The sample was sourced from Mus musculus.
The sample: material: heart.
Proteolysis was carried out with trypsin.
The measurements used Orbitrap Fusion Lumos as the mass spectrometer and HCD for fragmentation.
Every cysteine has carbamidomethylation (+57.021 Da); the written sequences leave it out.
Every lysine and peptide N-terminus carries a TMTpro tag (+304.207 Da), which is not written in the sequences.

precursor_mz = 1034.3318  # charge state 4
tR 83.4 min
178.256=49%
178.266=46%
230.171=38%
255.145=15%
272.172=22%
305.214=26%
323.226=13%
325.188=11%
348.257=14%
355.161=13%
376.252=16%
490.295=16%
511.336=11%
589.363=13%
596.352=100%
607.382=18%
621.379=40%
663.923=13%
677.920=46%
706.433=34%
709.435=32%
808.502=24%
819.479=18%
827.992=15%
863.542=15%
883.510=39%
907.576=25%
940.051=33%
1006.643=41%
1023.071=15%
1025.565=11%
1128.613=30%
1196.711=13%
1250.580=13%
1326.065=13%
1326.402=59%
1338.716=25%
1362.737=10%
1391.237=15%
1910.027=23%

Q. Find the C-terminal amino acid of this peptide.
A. Arginine (R)

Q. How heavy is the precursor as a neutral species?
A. 4133.298 Da, the result of (m/z minus 1.00728) times 4.

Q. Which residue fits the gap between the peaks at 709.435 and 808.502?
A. The match is valine (V): gap 99.067, residue mass 99.068.

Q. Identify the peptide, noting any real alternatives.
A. ANVKGYLGPEQLPDCLKGCDVVVIPAGVPR (prob. 99%)

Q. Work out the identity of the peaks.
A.
ion	m/z
y(2)-NH3	255.145
y(2)	272.172
cleaved tag	305.214
int PAGV	325.188
a(1)	348.257
int PEQ	355.161
b(1)	376.252
b(2)	490.295
b(4)²⁺	511.336
b(3)	589.363
y(6)	596.352
b(6)²⁺	621.379
b(7)²⁺	677.920
b(8)²⁺	706.433
y(7)	709.435
y(8)	808.502
b(10)²⁺	819.479
b(11)²⁺	883.510
y(9)	907.576
b(12)²⁺	940.051
y(10)	1006.643
y(18)²⁺	1128.613
y(13)	1338.716